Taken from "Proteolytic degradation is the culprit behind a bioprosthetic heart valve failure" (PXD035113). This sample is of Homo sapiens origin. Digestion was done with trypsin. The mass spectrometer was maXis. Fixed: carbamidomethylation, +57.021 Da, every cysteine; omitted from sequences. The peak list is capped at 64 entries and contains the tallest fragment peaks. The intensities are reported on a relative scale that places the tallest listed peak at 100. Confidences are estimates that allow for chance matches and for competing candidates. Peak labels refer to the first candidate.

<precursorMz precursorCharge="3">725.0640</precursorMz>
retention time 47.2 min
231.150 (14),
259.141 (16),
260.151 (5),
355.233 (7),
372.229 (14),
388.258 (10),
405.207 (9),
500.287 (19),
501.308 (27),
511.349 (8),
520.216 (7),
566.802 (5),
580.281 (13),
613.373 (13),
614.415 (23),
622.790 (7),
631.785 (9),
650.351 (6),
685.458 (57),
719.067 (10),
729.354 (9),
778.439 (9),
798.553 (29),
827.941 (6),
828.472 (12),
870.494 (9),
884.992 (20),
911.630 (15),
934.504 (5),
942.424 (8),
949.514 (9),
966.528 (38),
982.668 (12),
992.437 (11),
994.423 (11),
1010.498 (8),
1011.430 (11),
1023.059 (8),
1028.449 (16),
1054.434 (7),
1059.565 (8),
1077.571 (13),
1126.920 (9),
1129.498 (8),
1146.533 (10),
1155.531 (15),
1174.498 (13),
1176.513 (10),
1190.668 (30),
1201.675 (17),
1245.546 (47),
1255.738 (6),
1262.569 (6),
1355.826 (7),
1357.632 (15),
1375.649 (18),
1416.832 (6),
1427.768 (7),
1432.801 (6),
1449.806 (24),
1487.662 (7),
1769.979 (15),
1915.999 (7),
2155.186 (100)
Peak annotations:
388.258 y3
614.415 y5
685.458 y6
798.553 y7
911.630 y8
982.668 y9
778.439 y14 2+
884.992 y16 2+
966.528 y17 2+
1023.059 y18 2+
405.207 b3
1028.449 b9
1262.569 b11
1375.649 b12
1011.430 b9-NH3
1174.498 b10-NH3
1245.546 b11-NH3
1357.632 b12-H2O
719.067 parent-H2O 3+
355.233 internal LLQ
Leading candidate: QLYNVEATSYALLALLQLK and a sodium ion in place of a proton (+21.982 Da), position not fixed by the fragments
Estimated confidence: probable, 90%
Other contenders: nothing close
From protein: Complement C3 (C3, P01024)
Protein positions: 1226-1244
Precursor neutral mass: 2172.170 Da